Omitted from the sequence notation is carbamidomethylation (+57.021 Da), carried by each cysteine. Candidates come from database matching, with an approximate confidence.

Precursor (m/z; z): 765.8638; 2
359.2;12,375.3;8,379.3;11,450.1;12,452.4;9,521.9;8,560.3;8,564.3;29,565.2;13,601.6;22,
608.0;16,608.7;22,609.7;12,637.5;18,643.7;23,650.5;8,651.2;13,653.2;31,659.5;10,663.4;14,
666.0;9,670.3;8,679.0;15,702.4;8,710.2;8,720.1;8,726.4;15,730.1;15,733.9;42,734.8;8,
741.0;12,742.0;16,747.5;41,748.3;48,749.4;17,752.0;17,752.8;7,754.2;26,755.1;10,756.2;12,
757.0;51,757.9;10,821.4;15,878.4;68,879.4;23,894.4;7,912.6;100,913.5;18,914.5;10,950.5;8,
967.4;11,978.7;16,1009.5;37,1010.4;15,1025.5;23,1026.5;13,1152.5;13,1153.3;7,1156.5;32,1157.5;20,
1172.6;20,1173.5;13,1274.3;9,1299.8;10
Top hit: M(+15.99)NLFMGSAVNAFGR
How sure: 75%
Lower-ranked matches: MNLFM(+15.99)GSAVNAFGR (prob. 25%)
The doubt is over which residue is modified.
From protein: Lipoxygenase (KP509_38G012900, A0A8T2Q1X5)
Residues: 319-332
Species: Ceratopteris richardii
Precursor neutral mass: 1529.713 Da
Explained peaks, assuming the first:
359.2;12 = ?,375.3;8 = ?,379.3;11 = y3,450.1;12 = y4,452.4;9 = ?,521.9;8 = ?,560.3;8 = ?,564.3;29 = y5,565.2;13 = y5 M+1,601.6;22 = ?,
608.0;16 = ?,608.7;22 = ?,609.7;12 = ?,637.5;18 = ?,643.7;23 = ?,650.5;8 = ?,651.2;13 = ?,653.2;31 = b5,659.5;10 = ?,663.4;14 = y6,
666.0;9 = ?,670.3;8 = ?,679.0;15 = ?,702.4;8 = ?,710.2;8 = b6,720.1;8 = ?,726.4;15 = ?,730.1;15 = ?,733.9;42 = ?,734.8;8 = ?,
741.0;12 = ?,742.0;16 = ?,747.5;41 = ?,748.3;48 = ?,749.4;17 = ?,752.0;17 = ?,752.8;7 = ?,754.2;26 = ?,755.1;10 = ?,756.2;12 = ?,
757.0;51 = precursor-H2O 2+,757.9;10 = ?,821.4;15 = y8,878.4;68 = y9,879.4;23 = y9 M+1,894.4;7 = ?,912.6;100 = ?,913.5;18 = ?,914.5;10 = ?,950.5;8 = b9-NH3,
967.4;11 = b9,978.7;16 = ?,1009.5;37 = y10,1010.4;15 = y10 M+1,1025.5;23 = ?,1026.5;13 = ?,1152.5;13 = b11,1153.3;7 = b11 M+1,1156.5;32 = y11,1157.5;20 = y11 M+1,
1172.6;20 = ?,1173.5;13 = ?,1274.3;9 = ?,1299.8;10 = ?

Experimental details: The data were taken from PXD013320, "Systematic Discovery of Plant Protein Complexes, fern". The sample was taken from Ceratopteris richardii. Recorded for this sample: run type: fraction series; material: frond extract; extract: native extract, size exclusion chromatography. The proteins had been digested by trypsin. The instrument was Orbitrap Fusion. MS2 resolution: low (0.5 m/z tolerance).